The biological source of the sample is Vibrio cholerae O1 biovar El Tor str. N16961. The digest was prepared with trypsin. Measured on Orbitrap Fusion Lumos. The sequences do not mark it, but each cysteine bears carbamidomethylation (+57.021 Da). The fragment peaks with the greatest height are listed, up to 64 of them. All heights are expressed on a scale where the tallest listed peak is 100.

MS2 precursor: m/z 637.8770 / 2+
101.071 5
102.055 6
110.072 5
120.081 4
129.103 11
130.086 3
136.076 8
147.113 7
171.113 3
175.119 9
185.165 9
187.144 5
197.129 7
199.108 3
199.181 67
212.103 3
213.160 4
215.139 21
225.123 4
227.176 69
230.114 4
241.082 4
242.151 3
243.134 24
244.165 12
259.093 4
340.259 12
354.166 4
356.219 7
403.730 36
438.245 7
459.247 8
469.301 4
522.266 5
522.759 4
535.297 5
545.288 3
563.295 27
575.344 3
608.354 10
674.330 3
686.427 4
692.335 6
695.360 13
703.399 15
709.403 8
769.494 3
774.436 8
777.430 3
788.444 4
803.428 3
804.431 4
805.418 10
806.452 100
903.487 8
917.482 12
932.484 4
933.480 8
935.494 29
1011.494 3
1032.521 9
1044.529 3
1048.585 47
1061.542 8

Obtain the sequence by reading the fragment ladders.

The precursor sits at m/z 637.8770 with charge 2+, so the neutral mass is 1273.739 Da.

The y-ion series, read from the C-terminus, with a start of 19.018 (water plus a proton):
y1 147.113: +128.095 = K
y2 244.165: +97.052 = P
y4 438.245: +194.080 = a mass that would fit G + H
y6 608.354: +170.109 = a mass that would fit A + V, or G + L/I
y7 709.403: +101.049 = T
y8 806.452: +97.049 = P
y9 935.494: +129.042 = E
y10 1048.585: +113.091 = L/I
From the last y ion up to MH+: 226.16 = a gap consistent with L/I + L/I

b fragments, read from the N-terminus, starting with one proton (1.007):
b2 227.176: +226.169 = a gap consistent with L/I + L/I
b3 340.259: +113.083 = L/I
b4 469.301: +129.042 = E

The steps fix <gap 226.169>LEPT<gap 170.109><gap 194.080>PK, where a mass stands for residues that they leave open. L stands for leucine or isoleucine, which have the same mass.

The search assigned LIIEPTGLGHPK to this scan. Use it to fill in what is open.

226.169 = LI (calculated 226.168)
170.109 = GL (calculated 170.106)
194.080 = GH (calculated 194.080)
Peptide mass: 1273.739 Da (calculated).

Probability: 99%
Fragment matches: 102.055 imm. E, 110.072 imm. H, 129.103 y1-H2O, 130.086 y1-NH3, 147.113 y1, 171.113 GL internal, 199.108 PT internal, 199.181 a2, 227.176 b2, 244.165 y2, 340.259 b3, 356.219 IIE internal, 403.730 y8^2, 438.245 y4, 459.247 y9-H2O^2, 469.301 b4, 563.295 PTGLGH internal, 608.354 y6, 709.403 y7, 788.444 y8-H2O, 806.452 y8, 917.482 y9-H2O, 935.494 y9, 1048.585 y10
Probable second peptide in the scan: ELEEAGATVEVK (2+), giving 243.134 b2, 575.344 y5, 703.399 y7, 774.436 y8, 1032.521 y10